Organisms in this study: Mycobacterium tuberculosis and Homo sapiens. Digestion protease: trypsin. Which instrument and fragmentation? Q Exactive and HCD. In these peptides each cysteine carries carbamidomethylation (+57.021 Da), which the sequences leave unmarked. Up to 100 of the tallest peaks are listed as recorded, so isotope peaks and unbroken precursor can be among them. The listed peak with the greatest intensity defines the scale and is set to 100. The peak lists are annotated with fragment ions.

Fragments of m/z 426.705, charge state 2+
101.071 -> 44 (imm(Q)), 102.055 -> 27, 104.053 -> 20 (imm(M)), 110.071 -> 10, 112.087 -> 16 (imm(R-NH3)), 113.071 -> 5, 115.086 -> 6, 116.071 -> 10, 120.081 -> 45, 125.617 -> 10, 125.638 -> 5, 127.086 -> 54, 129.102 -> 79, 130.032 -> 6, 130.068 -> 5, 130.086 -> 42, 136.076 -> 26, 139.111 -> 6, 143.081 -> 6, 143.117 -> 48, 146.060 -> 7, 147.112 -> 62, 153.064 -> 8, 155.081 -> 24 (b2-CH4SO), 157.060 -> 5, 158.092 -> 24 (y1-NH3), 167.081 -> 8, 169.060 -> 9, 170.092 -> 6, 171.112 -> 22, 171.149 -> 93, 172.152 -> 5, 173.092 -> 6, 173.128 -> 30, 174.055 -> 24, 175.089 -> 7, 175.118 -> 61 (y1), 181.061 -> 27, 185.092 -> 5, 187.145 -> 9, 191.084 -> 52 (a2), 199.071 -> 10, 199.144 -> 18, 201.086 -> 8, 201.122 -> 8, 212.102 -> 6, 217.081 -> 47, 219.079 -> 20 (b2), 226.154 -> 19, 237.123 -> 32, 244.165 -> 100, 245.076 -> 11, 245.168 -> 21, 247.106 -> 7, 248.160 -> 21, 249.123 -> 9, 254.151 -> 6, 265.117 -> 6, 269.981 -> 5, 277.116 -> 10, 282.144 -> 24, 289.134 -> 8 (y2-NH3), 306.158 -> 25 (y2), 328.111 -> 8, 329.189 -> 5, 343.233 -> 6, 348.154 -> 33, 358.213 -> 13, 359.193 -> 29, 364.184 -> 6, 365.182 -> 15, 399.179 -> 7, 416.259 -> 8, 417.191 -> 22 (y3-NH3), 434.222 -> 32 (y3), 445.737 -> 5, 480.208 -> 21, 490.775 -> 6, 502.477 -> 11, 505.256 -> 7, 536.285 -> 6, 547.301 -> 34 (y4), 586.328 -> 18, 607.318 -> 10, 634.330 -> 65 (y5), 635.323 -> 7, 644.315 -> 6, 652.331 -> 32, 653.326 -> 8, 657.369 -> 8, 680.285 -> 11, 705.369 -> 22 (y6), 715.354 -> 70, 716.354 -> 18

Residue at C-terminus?
Arginine, i.e. R.

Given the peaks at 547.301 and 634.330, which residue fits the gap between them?
The spacing of 87.029 matches serine (S), whose residue mass is 87.032.

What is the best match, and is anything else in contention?
M[Oxidation]ASLQMR [0.99]